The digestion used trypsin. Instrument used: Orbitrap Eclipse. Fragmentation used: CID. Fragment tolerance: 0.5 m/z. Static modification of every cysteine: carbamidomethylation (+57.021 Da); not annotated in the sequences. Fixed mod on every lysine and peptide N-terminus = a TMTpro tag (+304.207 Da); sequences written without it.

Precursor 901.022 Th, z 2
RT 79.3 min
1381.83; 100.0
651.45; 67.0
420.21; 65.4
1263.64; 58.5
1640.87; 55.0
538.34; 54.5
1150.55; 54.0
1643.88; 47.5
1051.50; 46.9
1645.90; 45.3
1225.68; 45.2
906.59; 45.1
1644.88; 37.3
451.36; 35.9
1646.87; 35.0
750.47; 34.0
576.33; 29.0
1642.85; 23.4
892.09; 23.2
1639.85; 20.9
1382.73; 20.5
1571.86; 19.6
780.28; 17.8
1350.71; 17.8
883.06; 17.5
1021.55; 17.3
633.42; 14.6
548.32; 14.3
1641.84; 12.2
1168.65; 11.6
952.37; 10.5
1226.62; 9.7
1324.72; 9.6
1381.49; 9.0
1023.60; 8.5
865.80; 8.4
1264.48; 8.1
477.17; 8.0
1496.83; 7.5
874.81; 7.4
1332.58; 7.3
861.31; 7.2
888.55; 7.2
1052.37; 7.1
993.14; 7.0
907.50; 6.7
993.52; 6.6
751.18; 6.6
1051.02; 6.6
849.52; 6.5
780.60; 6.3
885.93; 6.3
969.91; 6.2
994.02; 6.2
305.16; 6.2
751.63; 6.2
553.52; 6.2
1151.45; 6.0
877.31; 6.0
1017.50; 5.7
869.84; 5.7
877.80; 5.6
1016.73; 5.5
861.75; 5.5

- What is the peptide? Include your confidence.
  DGVGFDGVVLSK (confident, 99%)

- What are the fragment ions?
  1381.83 = y11, 651.45 = y3, 420.21 = b1, 1263.64 = b10, 538.34 = y2, 1150.55 = b9, 1051.50 = b8, 1225.68 = y9, 906.59 = y6, 451.36 = y1, 750.47 = y4, 576.33 = b3, 892.09 = precursor-H2O^2, 1382.73 = y11+i, 780.28 = b5, 1350.71 = b11, 1021.55 = y7, 633.42 = b4 or y3-H2O, 548.32 = a3, 1168.65 = y8, 952.37 = b7, 1226.62 = y9+i, 1324.72 = y10, 1023.60 = a8, 1264.48 = b10+i, 477.17 = b2, 1332.58 = b11-H2O, 888.55 = y6-H2O, 1052.37 = b8+i, 907.50 = y6+i, 849.52 = y5, 1151.45 = b9+i, 877.31 = b6-H2O